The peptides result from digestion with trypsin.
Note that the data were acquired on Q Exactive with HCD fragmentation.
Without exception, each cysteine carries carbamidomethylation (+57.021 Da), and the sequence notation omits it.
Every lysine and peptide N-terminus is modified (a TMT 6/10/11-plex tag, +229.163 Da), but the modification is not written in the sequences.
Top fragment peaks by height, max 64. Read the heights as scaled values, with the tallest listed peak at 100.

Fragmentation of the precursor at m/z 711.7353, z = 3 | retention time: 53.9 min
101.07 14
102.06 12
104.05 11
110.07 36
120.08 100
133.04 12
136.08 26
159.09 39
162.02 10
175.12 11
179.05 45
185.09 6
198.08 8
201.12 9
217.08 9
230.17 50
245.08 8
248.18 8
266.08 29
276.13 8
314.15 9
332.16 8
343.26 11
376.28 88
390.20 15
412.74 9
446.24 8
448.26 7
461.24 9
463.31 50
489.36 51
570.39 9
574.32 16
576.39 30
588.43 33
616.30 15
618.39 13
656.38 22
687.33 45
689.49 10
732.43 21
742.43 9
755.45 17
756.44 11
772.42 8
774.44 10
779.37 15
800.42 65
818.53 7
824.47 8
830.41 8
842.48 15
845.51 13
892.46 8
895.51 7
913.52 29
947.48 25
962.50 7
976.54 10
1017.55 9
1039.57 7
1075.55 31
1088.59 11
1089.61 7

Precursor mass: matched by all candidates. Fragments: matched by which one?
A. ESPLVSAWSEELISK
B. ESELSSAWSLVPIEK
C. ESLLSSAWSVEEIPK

A

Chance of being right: 0.99
Peak identities: 376.28 = y(1) | 463.31 = y(2) | 230.17 = intact tag | 159.09 = imm. W | 576.39 = y(3) | 913.52 = b(7) | 656.38 = b(4) | 755.45 = b(5) | 842.48 = b(6) | 102.06 = imm. E | 689.49 = y(4) | 824.47 = b(6)-H2O | 446.24 = b(2) | 818.53 = y(5) | 895.51 = b(7)-H2O
Probably mixed in: IFQNLDGALDEVVLK (3+, m/z 711.42): 489.36 = y(2) | 588.43 = y(3) | 618.39 = b(3) | 732.43 = b(4) | 845.51 = b(5) | 1017.55 = b(7) | 1088.59 = b(8)